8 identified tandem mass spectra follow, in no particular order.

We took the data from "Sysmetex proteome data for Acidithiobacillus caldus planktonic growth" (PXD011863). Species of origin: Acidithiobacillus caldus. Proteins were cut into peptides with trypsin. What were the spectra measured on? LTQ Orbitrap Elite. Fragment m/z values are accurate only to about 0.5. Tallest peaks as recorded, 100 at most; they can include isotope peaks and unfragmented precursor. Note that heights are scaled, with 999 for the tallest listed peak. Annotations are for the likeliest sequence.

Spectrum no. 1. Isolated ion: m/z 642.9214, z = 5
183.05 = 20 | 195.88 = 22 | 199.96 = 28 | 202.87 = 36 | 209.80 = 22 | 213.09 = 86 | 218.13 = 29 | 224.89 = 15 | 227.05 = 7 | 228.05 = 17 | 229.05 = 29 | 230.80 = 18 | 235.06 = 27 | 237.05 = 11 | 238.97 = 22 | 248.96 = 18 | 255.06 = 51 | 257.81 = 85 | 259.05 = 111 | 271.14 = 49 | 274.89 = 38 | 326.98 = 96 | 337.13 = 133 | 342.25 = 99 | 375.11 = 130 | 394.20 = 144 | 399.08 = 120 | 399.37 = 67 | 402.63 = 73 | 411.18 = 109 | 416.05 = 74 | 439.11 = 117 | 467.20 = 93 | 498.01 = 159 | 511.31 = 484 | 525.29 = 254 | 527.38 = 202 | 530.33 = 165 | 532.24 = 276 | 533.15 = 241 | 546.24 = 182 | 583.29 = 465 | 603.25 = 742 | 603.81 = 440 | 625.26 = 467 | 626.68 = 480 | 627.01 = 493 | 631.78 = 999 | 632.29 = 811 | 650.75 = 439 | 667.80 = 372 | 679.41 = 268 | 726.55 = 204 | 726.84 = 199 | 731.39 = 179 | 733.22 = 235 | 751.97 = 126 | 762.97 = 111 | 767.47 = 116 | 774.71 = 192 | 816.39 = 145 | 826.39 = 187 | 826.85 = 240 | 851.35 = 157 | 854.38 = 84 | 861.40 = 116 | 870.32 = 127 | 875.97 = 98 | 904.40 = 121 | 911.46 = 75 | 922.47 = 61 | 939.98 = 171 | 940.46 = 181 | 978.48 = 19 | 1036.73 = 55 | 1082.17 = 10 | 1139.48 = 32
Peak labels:
* 218.13 = y2
* 532.24 = y5
* 603.25 = y6
* 402.63 = y9^2+
* 631.78 = y15^2+
* 731.39 = y18^2+
* 751.97 = y26^3+
* 861.40 = y30^3+
* 228.05 = b3
* 904.40 = b20^2+
* 939.98 = b21^2+
* 940.46 = b11-H2O
* 271.14 = a4
First choice: GAVASLMAAVSTLLQHAGAGAAGDGTGAGSGAGEQAK 90%
Molecular formula: C132H220N42O49S; Mass error: -0.9 ppm; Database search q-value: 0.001; Species: Acidithiobacillus caldus

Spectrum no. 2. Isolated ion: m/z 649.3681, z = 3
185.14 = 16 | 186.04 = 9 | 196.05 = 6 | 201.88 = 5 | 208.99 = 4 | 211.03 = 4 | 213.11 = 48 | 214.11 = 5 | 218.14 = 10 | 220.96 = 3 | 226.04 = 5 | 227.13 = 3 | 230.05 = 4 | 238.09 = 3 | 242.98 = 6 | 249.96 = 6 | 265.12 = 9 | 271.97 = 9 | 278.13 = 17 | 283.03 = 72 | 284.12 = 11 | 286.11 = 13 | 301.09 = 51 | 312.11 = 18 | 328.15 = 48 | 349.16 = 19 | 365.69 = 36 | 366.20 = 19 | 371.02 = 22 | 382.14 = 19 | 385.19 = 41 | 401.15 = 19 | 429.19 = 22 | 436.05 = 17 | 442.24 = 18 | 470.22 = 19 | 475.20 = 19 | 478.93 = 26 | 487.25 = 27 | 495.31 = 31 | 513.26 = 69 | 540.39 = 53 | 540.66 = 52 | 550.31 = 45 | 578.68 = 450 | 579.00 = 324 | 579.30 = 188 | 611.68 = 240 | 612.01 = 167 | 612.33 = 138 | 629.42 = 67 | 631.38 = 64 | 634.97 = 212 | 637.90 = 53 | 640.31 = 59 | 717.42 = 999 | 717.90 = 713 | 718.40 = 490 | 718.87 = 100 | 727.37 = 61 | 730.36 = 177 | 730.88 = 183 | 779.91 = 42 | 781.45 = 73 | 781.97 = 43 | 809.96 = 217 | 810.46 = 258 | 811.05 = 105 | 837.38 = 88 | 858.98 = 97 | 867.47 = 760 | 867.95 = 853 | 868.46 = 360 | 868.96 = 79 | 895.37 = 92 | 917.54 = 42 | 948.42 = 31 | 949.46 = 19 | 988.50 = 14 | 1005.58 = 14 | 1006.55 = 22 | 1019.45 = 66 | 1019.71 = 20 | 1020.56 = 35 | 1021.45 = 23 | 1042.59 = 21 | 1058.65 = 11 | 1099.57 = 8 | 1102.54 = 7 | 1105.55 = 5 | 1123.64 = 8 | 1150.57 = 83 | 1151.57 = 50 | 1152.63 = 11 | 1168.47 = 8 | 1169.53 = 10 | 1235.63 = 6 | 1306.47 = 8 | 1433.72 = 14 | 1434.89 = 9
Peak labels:
* 717.42 = y13^2+
* 781.45 = y14^2+
* 809.96 = y15^2+
* 540.39 = y15^3+
* 867.95 = y16^2+
* 611.68 = y17^3+
* 213.11 = b2
* 328.15 = b3
* 385.19 = b4
* 513.26 = b5
* 1042.59 = b10
* 495.31 = b5-H2O
* 578.68 = b11^2+ or y16^3+
First choice: IVDGKPTMVTLVRGFNAK 99%
Molecular formula: C87H148N24O24S; Mass error: +0.3 ppm; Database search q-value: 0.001; Species: Acidithiobacillus caldus

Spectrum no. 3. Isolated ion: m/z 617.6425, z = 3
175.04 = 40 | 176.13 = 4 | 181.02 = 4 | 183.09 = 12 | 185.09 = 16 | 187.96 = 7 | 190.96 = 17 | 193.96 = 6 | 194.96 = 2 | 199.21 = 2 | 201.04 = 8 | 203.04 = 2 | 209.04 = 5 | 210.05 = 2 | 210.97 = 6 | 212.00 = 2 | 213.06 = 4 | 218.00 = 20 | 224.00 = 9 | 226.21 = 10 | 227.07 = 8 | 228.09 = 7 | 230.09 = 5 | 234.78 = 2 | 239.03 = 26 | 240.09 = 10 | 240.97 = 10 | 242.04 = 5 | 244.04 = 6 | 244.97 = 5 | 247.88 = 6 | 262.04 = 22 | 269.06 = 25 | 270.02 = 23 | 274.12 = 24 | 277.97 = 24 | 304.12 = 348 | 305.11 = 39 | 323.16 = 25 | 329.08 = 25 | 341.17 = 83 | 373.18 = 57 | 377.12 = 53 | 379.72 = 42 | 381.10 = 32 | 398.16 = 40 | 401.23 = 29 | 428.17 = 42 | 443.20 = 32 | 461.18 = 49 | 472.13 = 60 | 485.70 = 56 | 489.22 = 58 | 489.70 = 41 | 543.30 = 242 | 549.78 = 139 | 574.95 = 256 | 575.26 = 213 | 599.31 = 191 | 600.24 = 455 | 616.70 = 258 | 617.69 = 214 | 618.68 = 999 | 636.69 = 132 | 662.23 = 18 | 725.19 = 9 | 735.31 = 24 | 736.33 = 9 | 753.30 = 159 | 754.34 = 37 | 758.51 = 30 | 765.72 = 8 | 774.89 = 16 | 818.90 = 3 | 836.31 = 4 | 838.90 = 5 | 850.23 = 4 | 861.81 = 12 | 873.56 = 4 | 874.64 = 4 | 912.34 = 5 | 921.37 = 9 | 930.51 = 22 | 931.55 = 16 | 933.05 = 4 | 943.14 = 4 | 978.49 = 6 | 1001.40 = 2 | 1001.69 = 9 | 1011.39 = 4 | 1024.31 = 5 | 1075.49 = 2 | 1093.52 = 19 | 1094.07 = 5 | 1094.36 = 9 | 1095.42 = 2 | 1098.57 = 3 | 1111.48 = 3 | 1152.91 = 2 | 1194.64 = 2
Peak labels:
* 758.51 = y6
* 379.72 = y6^2+
* 930.51 = y8
* 1001.69 = y9
* 549.78 = y10^2+
* 574.95 = y16^3+
* 377.12 = b7^2+
* 921.37 = b9
* 461.18 = b9^2+
* 489.70 = b10^2+
* 1093.52 = b11
* 774.89 = b15^2+
* 599.31 = b6-NH3
* 735.31 = b7-H2O
* 753.30 = b7 or y14^2+
* 736.33 = b7-H2O isotope
* 931.55 = y8 isotope
First choice: ESERGGHPAGDTKPERK 99%
Molecular formula: C75H123N27O28; Mass error: +1.4 ppm; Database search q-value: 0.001; Species: Acidithiobacillus caldus

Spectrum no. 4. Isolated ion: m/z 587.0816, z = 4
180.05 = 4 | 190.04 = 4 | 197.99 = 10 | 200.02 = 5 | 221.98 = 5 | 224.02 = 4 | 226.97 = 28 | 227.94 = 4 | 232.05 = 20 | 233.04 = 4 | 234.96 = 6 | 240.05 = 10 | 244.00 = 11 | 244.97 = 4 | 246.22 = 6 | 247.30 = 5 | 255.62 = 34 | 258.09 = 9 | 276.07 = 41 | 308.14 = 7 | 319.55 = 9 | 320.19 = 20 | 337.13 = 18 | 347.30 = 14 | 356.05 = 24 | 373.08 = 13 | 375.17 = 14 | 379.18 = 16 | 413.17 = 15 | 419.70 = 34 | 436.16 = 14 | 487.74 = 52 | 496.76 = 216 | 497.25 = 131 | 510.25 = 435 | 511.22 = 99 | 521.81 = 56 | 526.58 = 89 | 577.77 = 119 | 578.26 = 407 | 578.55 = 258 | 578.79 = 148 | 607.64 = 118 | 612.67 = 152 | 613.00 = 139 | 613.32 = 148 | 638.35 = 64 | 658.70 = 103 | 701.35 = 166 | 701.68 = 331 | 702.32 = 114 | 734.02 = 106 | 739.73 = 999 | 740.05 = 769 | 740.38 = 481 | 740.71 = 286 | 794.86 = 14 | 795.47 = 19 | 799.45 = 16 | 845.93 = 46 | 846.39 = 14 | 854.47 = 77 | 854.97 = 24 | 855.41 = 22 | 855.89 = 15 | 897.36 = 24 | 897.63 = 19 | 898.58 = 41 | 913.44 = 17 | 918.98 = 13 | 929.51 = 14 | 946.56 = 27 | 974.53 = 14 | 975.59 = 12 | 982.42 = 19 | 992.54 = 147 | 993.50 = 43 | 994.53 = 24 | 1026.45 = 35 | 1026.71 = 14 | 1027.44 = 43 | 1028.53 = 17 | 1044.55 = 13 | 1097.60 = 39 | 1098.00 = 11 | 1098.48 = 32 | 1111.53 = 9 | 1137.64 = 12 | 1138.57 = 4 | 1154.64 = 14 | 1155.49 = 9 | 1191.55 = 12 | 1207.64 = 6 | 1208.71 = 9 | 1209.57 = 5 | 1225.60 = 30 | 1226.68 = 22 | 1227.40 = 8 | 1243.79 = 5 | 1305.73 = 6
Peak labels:
* 276.07 = y2
* 510.25 = y4
* 255.62 = y4^2+
* 638.35 = y5
* 419.70 = y7^2+
* 992.54 = y9
* 496.76 = y9^2+
* 658.70 = y18^3+
* 701.68 = y19^3+
* 739.73 = y20^3+
* 578.26 = b10^2+
* 1225.60 = b11
* 613.32 = b11^2+
* 854.47 = b16^2+
* 226.97 = b2-NH3
* 356.05 = b3-NH3
* 511.22 = y4 isotope
* 993.50 = y9 isotope
* 1226.68 = b11 isotope
First choice: KDEVERGQVLAKPGSIKPHTR 99%
Molecular formula: C101H173N33O31; Mass error: -0.1 ppm; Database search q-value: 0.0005; Species: Acidithiobacillus caldus

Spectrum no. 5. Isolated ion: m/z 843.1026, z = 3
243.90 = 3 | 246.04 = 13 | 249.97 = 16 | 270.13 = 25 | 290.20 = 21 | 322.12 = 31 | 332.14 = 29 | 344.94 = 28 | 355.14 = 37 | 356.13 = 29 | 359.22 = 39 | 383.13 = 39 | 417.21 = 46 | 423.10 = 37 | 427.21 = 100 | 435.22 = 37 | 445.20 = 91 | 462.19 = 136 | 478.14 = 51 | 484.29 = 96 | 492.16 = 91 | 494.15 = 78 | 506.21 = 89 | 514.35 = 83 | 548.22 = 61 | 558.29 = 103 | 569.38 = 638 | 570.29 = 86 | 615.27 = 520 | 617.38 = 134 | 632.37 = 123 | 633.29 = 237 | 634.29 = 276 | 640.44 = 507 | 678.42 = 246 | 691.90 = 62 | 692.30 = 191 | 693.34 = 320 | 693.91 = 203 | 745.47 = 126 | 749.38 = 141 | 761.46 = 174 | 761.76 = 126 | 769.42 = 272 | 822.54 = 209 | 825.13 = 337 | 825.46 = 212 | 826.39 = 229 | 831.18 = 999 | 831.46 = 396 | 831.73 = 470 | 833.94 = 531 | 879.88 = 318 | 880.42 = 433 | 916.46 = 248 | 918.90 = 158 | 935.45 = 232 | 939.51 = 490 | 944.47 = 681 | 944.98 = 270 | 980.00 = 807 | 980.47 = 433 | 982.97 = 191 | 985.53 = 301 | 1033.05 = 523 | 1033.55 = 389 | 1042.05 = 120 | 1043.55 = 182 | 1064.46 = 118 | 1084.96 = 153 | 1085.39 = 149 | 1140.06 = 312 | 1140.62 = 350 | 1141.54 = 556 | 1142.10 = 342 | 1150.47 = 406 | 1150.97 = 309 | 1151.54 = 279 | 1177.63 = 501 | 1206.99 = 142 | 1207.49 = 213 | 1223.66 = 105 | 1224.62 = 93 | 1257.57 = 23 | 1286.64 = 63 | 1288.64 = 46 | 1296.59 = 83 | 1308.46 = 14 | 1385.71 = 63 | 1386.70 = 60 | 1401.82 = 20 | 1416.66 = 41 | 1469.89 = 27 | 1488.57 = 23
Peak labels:
* 246.04 = y2
* 359.22 = y3
* 569.38 = y5
* 640.44 = y6
* 769.42 = y7
* 985.53 = y9
* 1042.05 = y20^2+
* 332.14 = b3
* 445.20 = b4
* 633.29 = b6
* 1043.55 = b10
* 880.42 = b17^2+
* 944.47 = b18^2+
* 980.00 = b19^2+
* 1084.96 = b21^2+
* 1141.54 = b22^2+
* 427.21 = b4-H2O
* 615.27 = b6-H2O
* 634.29 = b12-H2O^2+
* 935.45 = b18-H2O^2+
* 417.21 = a4
* 570.29 = y5 isotope
First choice: MVTITSPEALLEEGADTEAPILAR 90%
Molecular formula: C109H183N27O39S; Mass error: -1.1 ppm; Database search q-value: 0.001; Species: Acidithiobacillus caldus

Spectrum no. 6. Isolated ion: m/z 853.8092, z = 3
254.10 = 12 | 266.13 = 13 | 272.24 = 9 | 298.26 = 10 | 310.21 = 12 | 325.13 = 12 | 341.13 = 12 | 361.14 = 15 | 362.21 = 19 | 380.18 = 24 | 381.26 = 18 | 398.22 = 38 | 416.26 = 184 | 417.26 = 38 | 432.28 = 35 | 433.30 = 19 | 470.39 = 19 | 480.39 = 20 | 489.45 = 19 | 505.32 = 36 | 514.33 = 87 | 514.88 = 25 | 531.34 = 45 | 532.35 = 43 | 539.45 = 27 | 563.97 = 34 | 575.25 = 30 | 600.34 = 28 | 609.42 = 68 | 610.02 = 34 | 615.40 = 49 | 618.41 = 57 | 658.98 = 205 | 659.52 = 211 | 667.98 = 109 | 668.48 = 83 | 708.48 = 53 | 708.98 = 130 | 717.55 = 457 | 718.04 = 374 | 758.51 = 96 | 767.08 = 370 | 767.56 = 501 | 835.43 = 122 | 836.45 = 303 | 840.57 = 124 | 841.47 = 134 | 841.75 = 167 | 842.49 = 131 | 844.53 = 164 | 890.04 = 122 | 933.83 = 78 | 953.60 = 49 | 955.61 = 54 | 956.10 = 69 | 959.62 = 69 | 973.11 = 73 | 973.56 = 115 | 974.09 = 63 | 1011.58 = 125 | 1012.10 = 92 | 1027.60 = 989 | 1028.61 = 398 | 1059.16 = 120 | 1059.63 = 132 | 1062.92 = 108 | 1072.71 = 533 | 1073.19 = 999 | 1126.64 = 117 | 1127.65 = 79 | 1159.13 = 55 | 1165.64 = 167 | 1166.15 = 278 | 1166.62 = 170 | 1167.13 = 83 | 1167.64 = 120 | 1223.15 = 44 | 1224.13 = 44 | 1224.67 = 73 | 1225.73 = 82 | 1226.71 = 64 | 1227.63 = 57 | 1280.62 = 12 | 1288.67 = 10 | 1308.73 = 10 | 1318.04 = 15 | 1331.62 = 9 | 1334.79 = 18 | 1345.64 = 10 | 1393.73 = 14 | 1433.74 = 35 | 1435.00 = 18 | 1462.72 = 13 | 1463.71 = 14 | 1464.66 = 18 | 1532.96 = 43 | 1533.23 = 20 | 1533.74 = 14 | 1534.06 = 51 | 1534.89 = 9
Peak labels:
* 416.26 = y4
* 1027.60 = y10
* 514.33 = y10^2+
* 1126.64 = y11
* 563.97 = y11^2+
* 1225.73 = y12
* 1059.63 = y20^2+
* 618.41 = b12^2+
* 1334.79 = b13
* 667.98 = b13^2+
* 1433.74 = b14
* 717.55 = b14^2+
* 1532.96 = b15
* 767.08 = b15^2+
* 1072.71 = b21^2+
* 398.22 = y4-H2O
* 841.47 = y8-H2O
* 609.42 = b12-H2O^2+
* 658.98 = b13-H2O^2+
* 708.48 = b14-H2O^2+
* 417.26 = y4 isotope
* 1028.61 = y10 isotope
* 1127.65 = y11 isotope
* 1226.71 = y12 isotope
First choice: AAADLRLPLNLSVVVPASENLPDGK 90%
Molecular formula: C113H191N31O36; Mass error: -0.4 ppm; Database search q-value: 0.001; Species: Acidithiobacillus caldus

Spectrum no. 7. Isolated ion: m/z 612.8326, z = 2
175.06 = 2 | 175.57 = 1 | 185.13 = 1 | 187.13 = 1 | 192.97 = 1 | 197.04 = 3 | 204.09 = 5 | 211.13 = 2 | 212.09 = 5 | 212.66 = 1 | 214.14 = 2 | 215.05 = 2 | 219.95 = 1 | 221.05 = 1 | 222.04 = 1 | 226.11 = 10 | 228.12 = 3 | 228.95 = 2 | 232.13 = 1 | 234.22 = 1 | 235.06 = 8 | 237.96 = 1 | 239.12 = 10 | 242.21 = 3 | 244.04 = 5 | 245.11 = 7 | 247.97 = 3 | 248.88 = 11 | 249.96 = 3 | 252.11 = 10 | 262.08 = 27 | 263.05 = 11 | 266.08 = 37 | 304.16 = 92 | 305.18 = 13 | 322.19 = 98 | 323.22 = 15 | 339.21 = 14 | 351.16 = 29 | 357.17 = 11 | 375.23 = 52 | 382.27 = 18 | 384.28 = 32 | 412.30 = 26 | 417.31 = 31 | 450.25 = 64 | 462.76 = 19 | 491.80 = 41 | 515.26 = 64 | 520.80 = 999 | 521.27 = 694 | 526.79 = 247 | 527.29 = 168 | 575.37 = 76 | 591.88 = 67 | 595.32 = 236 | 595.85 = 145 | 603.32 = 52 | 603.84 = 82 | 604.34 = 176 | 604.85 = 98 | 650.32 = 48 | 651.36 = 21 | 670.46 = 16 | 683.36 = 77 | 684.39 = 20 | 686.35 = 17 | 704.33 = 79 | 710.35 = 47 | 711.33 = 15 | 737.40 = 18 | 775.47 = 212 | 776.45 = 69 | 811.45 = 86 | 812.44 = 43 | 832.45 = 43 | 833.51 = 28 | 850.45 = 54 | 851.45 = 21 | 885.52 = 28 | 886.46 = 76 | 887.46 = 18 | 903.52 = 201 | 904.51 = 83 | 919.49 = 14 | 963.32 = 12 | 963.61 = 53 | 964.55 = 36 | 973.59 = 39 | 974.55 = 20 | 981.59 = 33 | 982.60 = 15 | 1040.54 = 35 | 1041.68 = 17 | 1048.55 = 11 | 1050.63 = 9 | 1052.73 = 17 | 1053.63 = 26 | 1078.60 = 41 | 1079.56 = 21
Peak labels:
* 262.08 = y2
* 375.23 = y3
* 575.37 = y5
* 704.33 = y6
* 775.47 = y7
* 903.52 = y8
* 1040.54 = y9
* 520.80 = y9^2+
* 322.19 = b3
* 450.25 = b4
* 521.27 = b5
* 650.32 = b6
* 850.45 = b8
* 963.61 = b9
* 1078.60 = b10
* 885.52 = y8-H2O
* 886.46 = y8-NH3
* 304.16 = b3-H2O
* 832.45 = b8-H2O
* 603.84 = precursor-H2O^2+
* 651.36 = b6 isotope
* 776.45 = y7 isotope
* 851.45 = b8 isotope
* 887.46 = y8-NH3 isotope
* 904.51 = y8 isotope
* 964.55 = b9 isotope
* 1041.68 = y9 isotope
* 1079.56 = b10 isotope
First choice: ALHQAESIIDK 99%
Molecular formula: C53H89N15O18; Mass error: -0.3 ppm; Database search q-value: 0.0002; Species: Acidithiobacillus caldus

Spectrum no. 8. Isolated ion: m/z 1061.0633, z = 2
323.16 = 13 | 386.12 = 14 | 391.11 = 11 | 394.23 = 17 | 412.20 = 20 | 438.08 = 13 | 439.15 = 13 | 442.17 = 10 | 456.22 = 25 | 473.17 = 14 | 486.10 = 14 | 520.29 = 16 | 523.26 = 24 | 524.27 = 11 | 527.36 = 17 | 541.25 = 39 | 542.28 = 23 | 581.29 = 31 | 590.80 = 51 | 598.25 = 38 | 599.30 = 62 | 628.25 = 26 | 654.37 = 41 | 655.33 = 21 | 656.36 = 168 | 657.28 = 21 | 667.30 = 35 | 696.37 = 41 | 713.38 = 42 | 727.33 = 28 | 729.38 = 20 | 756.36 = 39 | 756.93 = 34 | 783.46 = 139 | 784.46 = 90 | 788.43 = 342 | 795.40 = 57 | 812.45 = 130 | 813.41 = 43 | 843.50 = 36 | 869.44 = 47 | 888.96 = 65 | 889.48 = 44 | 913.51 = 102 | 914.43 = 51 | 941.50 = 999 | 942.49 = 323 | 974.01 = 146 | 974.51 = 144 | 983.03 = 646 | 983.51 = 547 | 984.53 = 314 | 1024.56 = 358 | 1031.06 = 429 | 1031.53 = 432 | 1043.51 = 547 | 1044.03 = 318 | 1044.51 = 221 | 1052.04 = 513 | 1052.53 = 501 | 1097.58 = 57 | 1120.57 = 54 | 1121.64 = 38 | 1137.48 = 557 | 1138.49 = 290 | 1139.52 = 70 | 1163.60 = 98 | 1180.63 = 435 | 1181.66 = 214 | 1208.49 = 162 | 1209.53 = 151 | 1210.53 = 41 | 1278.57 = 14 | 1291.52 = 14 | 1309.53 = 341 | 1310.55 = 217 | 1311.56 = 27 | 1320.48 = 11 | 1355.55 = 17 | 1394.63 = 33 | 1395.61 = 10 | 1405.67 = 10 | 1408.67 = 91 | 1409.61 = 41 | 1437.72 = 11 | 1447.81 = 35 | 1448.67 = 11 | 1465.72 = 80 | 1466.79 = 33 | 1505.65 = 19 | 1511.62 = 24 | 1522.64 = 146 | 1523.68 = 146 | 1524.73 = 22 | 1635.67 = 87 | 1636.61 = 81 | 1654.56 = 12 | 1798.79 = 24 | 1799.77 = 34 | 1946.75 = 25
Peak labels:
* 667.30 = y7
* 1024.56 = y10
* 1180.63 = y11
* 590.80 = y11^2+
* 1408.67 = y13
* 1465.72 = y14
* 456.22 = b4
* 656.36 = b6
* 713.38 = b7
* 941.50 = b9
* 1097.58 = b10
* 974.01 = b19^2+
* 812.45 = y8-H2O
* 1163.60 = y11-NH3
* 1447.81 = y14-H2O
* 696.37 = b7-NH3
* 628.25 = a6
* 913.51 = a9
* 1052.04 = precursor-H2O^2+
* 657.28 = b6 isotope
* 942.49 = b9 isotope
* 1181.66 = y11 isotope
* 1409.61 = y13 isotope
* 1448.67 = y14-H2O isotope
* 1466.79 = y14 isotope
First choice: LGREAEGLDRPPYPGPLGAR 99%
Molecular formula: C93H149N29O28; Mass error: -0.3 ppm; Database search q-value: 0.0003